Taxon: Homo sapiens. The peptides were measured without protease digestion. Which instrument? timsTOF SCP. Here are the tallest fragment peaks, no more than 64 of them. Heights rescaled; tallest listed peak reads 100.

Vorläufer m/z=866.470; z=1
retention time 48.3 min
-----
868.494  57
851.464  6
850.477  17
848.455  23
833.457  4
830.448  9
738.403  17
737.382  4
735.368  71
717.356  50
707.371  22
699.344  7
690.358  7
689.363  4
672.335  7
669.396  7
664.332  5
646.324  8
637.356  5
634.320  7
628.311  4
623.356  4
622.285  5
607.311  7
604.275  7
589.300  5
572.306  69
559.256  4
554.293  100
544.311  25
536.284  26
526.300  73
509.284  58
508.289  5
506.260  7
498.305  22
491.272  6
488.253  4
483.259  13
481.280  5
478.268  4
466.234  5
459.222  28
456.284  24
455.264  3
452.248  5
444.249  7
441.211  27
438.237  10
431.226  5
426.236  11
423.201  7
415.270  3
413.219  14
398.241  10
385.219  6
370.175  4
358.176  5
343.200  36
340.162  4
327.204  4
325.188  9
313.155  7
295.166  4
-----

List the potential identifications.
1. GATGATLYL (0.99)

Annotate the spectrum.
y2 +YL	295.166
y6	637.356
y7 +T	738.403
b5	358.176
b6 +T	459.222
b7 +L	572.306
b8 +Y	735.368
b5-H2O	340.162
b6-H2O	441.211
b7-H2O	554.293
b8-H2O	717.356
a6	431.226
a7	544.311
a8	707.371
precursor-H2O	848.455
internal-GATL	343.200